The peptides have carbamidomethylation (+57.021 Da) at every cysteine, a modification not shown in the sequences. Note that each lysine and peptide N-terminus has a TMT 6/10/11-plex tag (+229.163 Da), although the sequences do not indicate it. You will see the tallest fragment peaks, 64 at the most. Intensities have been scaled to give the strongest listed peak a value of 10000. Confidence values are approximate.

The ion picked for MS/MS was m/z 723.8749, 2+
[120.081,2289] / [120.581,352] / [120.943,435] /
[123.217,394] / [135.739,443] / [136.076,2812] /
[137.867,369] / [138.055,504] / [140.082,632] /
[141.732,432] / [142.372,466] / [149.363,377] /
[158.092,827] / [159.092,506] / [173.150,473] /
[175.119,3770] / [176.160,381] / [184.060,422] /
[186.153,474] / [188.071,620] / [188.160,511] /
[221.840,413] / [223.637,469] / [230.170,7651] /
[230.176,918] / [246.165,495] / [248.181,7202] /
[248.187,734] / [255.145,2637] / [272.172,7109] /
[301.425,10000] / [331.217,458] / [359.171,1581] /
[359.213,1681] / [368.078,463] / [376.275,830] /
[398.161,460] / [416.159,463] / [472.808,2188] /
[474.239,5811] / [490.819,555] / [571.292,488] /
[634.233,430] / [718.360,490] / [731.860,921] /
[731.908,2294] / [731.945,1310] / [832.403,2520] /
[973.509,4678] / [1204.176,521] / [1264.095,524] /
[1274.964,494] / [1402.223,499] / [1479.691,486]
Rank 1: EDPFNLTEPR
Chance of being right: 99%
Other candidates: -
PTMs: only the fixed ones; Calculated monoisotopic mass: 1445.7353 Da; Error: -0.1 ppm; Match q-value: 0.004; Species: Mus musculus; Neutral mass: 1445.735 Da
Fragment matches:
[120.081,2289] = imm F / [120.581,352] = unknown / [120.943,435] = unknown /
[123.217,394] = unknown / [135.739,443] = unknown / [136.076,2812] = unknown /
[137.867,369] = unknown / [138.055,504] = unknown / [140.082,632] = unknown /
[141.732,432] = unknown / [142.372,466] = unknown / [149.363,377] = unknown /
[158.092,827] = y1-17 / [159.092,506] = unknown / [173.150,473] = unknown /
[175.119,3770] = y1 / [176.160,381] = unknown / [184.060,422] = unknown /
[186.153,474] = unknown / [188.071,620] = unknown / [188.160,511] = unknown /
[221.840,413] = unknown / [223.637,469] = unknown / [230.170,7651] = cleaved tag /
[230.176,918] = unknown / [246.165,495] = unknown / [248.181,7202] = unknown /
[248.187,734] = unknown / [255.145,2637] = y2-17 / [272.172,7109] = y2 /
[301.425,10000] = unknown / [331.217,458] = a1 / [359.171,1581] = internal PFN /
[359.213,1681] = b1 / [368.078,463] = unknown / [376.275,830] = unknown /
[398.161,460] = unknown / [416.159,463] = unknown / [472.808,2188] = unknown /
[474.239,5811] = b2 / [490.819,555] = unknown / [571.292,488] = b3 /
[634.233,430] = unknown / [718.360,490] = b4 / [731.860,921] = unknown /
[731.908,2294] = unknown / [731.945,1310] = unknown / [832.403,2520] = b5 /
[973.509,4678] = y8 / [1204.176,521] = unknown / [1264.095,524] = unknown /
[1274.964,494] = unknown / [1402.223,499] = unknown / [1479.691,486] = unknown

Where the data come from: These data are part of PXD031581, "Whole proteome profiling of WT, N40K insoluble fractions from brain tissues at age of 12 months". Sample species: Mus musculus. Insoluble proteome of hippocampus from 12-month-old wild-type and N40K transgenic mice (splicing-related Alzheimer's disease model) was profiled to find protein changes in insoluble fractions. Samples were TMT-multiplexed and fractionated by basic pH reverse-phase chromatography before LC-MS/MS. Sample details: run type: fraction series; material: hippocampus; time: 12 months of age; extract: RIPA-insoluble fraction (8 M urea, 2% SDS); tmt mix: wild type and N40K transgenic; fraction: 29. Proteolysis was carried out with trypsin. The spectra come from Q Exactive HF, and fragmentation was by HCD.